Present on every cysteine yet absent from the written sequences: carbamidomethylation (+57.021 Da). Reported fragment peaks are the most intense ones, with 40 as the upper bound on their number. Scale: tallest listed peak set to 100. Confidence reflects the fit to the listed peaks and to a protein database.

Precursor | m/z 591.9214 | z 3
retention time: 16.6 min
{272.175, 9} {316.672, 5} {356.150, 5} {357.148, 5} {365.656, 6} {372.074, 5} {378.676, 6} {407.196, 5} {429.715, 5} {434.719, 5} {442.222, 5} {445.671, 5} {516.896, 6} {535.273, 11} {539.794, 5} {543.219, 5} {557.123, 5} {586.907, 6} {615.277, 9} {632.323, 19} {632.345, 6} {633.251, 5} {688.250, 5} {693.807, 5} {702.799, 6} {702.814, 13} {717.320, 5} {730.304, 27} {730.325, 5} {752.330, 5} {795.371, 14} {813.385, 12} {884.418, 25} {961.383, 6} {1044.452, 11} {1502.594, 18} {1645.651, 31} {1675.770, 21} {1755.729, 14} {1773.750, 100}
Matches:
#1 KPEEMPTACPGHS(ph)PR [0.99]
Formula: C70H113N22O26PS2
Calculated mass: 1772.7375 Da
Matched intensity: 70%
Bonds covered: 7 of 14
Species: Homo sapiens
Measured neutral mass: 1772.742 Da
Assigned peaks: y2 = 272.175, y5 = 633.251, y6 = 730.304, y6^2+ = 365.656, y7^2+ = 445.671, y8 = 961.383, y14 = 1645.651, b5 = 615.277, b7 = 813.385, b7^2+ = 407.196, b8 = 884.418, b9 = 1044.452, b13 = 1502.594, y5-H3PO4 = 535.273, y6-H3PO4 = 632.323, y6-H3PO4^2+ = 316.672, y6-NH3^2+ = 357.148, b7-H2O = 795.371, b13-H3PO4^2+ = 702.799, precursor = 1773.750

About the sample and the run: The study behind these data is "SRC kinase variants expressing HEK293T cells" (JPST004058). The material is from Homo sapiens. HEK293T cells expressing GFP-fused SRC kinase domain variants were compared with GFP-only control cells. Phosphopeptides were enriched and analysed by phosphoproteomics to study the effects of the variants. The peptides result from digestion with trypsin.